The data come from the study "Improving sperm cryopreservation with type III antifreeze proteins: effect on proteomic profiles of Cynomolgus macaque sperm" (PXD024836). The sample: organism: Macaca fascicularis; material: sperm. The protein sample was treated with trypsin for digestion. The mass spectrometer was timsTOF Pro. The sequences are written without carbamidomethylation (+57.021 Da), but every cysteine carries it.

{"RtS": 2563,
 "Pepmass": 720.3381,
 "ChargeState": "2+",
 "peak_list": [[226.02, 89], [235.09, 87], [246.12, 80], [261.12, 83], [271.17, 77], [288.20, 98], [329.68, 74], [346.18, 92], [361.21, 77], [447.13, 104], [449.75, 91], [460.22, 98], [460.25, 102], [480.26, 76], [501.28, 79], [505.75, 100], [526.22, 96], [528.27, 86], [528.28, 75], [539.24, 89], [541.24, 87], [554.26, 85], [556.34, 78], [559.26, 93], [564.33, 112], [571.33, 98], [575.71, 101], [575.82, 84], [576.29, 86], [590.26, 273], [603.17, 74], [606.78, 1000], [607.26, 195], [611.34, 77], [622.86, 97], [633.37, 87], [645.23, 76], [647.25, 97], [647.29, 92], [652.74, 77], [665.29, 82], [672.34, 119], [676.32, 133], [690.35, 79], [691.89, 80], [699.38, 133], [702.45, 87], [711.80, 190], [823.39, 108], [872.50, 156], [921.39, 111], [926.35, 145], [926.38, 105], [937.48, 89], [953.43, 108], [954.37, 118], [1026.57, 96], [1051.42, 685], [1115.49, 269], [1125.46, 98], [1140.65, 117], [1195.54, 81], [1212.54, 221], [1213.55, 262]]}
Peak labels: y2 = 288.20, y4 = 460.25, y6 = 676.32, y7 = 823.39, y9 = 1115.49, y10 = 1212.54, y10^2 = 606.78, y2-17 = 271.17, y10 M+1 = 1213.55
Ranked matches:
1. NIPYEFTDGDLR (prob. 99%)
Mods: none
Formula: C64H94N16O22
Mass error: -7.8 ppm
Intensity explained: 27%
Observed mass: 1438.662 Da
Termini: one end was not made by the enzyme